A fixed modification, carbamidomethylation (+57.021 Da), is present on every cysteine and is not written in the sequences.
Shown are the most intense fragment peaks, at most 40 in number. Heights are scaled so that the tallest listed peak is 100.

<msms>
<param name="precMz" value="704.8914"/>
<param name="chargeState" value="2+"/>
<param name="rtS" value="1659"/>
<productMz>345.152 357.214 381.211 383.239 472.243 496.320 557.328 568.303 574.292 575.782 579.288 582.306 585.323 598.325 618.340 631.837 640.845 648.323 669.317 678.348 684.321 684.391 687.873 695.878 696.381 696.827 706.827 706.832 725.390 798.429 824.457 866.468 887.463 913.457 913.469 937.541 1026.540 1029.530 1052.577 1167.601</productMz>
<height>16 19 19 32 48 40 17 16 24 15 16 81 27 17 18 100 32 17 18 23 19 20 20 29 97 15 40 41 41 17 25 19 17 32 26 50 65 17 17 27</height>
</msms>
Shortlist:
1. KIDDLVNDIHVK - 99%
Error: -2.8 ppm | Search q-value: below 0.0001 | Observed mass: 1407.768 Da | Order not shown by the fragments: none
Peak annotations: 383.239: y3; 496.320: y4; 725.390: y6; 824.457: y7; 937.541: y8; 1052.577: y9; 1167.601: y10; 640.845: y11 2+; 357.214: b3; 472.243: b4; 585.323: b5; 684.391: b6; 798.429: b7; 913.457: b8; 1026.540: b9; 582.306: b10 2+; 631.837: b11 2+; 575.782: y10-NH3 2+; 568.303: b5-NH3; 557.328: a5; 695.878: parent-H2O 2+; 696.381: parent-NH3 2+

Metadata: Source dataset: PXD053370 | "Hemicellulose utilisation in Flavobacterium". The sample comes from Flavobacterium sp. F52. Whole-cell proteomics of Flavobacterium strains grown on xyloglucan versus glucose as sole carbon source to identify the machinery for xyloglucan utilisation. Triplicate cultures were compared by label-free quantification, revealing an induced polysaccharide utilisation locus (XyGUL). The sample: strain: DSM2064 (UW101); material: whole cells; medium: minimal A medium with xyloglucan. Proteolysis: trypsin. Instrument: Orbitrap Fusion.